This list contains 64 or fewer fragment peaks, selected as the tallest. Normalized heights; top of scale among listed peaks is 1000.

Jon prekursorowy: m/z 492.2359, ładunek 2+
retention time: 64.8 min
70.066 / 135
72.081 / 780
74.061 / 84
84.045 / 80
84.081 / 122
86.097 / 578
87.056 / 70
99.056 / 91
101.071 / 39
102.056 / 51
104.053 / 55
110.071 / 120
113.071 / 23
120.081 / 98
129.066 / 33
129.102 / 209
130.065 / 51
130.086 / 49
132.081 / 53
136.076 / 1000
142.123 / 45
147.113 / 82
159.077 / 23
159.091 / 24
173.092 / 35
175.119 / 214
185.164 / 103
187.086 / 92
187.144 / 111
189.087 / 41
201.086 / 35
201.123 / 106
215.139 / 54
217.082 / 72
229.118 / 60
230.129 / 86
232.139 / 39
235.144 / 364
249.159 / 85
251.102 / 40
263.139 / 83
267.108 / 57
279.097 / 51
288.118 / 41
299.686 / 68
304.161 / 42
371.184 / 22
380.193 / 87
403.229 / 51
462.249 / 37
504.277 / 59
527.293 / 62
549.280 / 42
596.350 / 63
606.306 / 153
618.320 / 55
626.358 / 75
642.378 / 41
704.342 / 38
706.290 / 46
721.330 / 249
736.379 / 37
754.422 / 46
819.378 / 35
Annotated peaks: {"Imm-V": 72.081, "Imm-M": 104.053, "Imm-Y": 136.076, "y1": 175.119, "y2": 232.139, "a2": 235.144, "internal-YD-CO": 251.102, "b2": 263.139, "internal-YD": 279.097, "y4": 462.249, "y5": 549.280, "y6": 606.306, "y7": 721.330}
Best hit: VYDGSMVGR (99%)
Modified residues: none
Monoisotopic mass: 982.4542 Da
Bond coverage: 6 of 8
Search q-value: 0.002
Observed mass: 982.457 Da
Residues whose order the peaks leave open: V1-Y2, M6-V7

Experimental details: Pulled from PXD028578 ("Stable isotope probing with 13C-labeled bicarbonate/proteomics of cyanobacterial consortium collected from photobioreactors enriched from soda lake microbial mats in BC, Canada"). The specimen is from Phormidium sp. OSCR. Recorded for this sample: material: cell pellet; treatment: 13C-bicarbonate (2% 13C); setting: stirred photobioreactor, 16:8 h light:dark. The digest was prepared with trypsin. Fragmentation was carried out by HCD, with Q Exactive as the instrument.